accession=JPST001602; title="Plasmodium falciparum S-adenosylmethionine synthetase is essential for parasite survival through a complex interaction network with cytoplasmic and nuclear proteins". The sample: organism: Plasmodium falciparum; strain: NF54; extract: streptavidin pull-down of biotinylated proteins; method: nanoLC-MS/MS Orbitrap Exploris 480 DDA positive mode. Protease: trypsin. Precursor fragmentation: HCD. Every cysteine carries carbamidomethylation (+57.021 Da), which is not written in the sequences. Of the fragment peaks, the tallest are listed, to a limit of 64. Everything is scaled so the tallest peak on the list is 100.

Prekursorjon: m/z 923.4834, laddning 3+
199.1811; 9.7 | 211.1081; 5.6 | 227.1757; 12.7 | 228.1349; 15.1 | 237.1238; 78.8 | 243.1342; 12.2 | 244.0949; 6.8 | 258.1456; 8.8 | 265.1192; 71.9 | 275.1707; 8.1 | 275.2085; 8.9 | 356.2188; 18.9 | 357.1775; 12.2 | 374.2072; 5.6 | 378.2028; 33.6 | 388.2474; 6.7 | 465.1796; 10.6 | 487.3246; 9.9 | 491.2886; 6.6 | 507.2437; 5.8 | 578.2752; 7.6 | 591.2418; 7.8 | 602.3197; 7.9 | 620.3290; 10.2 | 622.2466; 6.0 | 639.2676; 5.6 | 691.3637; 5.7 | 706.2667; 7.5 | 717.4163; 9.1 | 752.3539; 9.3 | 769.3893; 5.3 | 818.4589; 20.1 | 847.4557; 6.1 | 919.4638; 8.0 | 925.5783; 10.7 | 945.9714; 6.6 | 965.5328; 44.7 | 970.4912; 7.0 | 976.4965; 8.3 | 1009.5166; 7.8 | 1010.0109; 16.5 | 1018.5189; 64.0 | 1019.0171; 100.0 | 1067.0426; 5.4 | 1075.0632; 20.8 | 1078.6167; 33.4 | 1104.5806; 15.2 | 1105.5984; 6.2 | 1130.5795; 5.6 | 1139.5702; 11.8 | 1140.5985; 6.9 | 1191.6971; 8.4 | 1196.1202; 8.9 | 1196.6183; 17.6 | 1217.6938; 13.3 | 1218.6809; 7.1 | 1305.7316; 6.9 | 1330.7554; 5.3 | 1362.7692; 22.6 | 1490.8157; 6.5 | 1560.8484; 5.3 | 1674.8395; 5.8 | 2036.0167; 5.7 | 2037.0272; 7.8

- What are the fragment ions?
  1019.0171 b17(2+) M+1, 237.1238 a2, 265.1192 b2, 1018.5189 b17(2+), 378.2028 b3, 1075.0632 y18(2+), 356.2188 int. ILE, 1196.6183 y20(2+) M+1, 1010.0109 b17-NH3(2+), 1104.5806 y9, 1217.6938 y10, 227.1757 int. IL, 243.1342 int. LE, 1139.5702 y19(2+), 620.3290 b5, 199.1811 int. IL-CO, 1196.1202 y20(2+), 275.2085 y2, 258.1456 int. KE, 976.4965 y8, 919.4638 y15(2+), 602.3197 b5-H2O, 2037.0272 b17 M+1, 591.2418 int. PTYND, 1009.5166 b17-H2O(2+), 706.2667 int. PTYNDD, 244.0949 int. EN, 491.2886 b4, 847.4557 y7, 1674.8395 y14, 2036.0167 b17, 1130.5795 y19-H2O(2+), 1330.7554 y11

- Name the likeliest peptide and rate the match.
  {"TYILELPTYNDDIIKENETDLKK": 0.99}

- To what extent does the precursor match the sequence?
  The theoretical value, m/z 923.4795, yields a relative error of +4.2 ppm.

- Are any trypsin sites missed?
  Yes; the enzyme missed 2, after K15 and K22.